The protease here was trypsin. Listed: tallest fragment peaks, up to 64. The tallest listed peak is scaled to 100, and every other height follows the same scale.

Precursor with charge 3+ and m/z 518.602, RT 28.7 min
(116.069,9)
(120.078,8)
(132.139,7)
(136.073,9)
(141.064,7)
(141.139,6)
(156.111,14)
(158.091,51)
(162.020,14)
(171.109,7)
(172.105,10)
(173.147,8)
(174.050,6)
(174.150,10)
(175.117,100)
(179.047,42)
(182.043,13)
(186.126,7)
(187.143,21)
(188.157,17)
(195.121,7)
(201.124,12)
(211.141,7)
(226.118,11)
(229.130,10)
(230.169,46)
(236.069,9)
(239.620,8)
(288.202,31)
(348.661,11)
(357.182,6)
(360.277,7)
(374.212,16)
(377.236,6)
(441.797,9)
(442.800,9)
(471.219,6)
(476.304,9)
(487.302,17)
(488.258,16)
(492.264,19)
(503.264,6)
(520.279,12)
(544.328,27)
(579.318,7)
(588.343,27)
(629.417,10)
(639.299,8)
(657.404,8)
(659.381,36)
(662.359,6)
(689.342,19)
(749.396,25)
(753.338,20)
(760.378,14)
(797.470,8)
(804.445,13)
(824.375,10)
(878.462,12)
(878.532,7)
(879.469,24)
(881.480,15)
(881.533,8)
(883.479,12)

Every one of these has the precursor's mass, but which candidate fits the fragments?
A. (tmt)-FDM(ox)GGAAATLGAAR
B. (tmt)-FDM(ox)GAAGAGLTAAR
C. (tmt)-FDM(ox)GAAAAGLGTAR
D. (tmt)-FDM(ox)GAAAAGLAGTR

A

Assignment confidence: 99%
Peak annotations: 120.078 imm(F); 158.091 y1-NH3; 175.117 y1; 229.130 y2-NH3; 230.169 whole tag; 357.182 y4-NH3; 374.212 y4; 377.236 b1; 487.302 y5; 492.264 b2; 588.343 y6; 639.299 b3; 659.381 y7; 689.342 b5-CH4SO; 753.338 b5; 760.378 b6-CH4SO; 824.375 b6